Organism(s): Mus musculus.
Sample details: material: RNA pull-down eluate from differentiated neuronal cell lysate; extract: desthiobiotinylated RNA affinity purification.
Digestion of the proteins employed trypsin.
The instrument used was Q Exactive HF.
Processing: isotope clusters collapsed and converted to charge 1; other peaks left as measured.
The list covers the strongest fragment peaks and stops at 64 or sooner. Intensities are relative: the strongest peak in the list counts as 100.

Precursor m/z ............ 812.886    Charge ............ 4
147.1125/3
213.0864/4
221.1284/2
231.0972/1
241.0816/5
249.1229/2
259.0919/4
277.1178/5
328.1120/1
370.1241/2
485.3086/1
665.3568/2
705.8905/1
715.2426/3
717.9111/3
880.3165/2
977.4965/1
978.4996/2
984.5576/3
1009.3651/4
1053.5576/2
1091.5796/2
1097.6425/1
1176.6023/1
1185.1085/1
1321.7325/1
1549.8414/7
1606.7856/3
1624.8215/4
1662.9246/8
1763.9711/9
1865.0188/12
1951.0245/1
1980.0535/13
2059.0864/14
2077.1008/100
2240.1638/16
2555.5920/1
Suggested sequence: EEEEDTFEYPDTTIDLSHLQSQRPLQK - almost certain, 99%
Chemical formula: C140H214N36O53 | Theoretical neutral mass: 3247.5157 Da | Share of listed intensity explained: 92% | Bond coverage: 15 of 26
Identified fragments: 147.1125 = y1, 213.0864 = internal-PD, 221.1284 = internal-TF-28, 231.0972 = a2, 241.0816 = b2-18, 249.1229 = internal-TF, 259.0919 = b2, 277.1178 = internal-FE, 370.1241 = b3-18, 485.3086 = y4, 715.2426 = b6-18, 717.9111 = y12^2, 880.3165 = b7, 984.5576 = y8, 1009.3651 = b8, 1097.6425 = y9, 1176.6023 = y20-17^2, 1185.1085 = y20^2, 1321.7325 = y11, 1549.8414 = y13, 1662.9246 = y14, 1763.9711 = y15, 1865.0188 = y16, 1980.0535 = y17, 2059.0864 = y18-18, 2077.1008 = y18, 2240.1638 = y19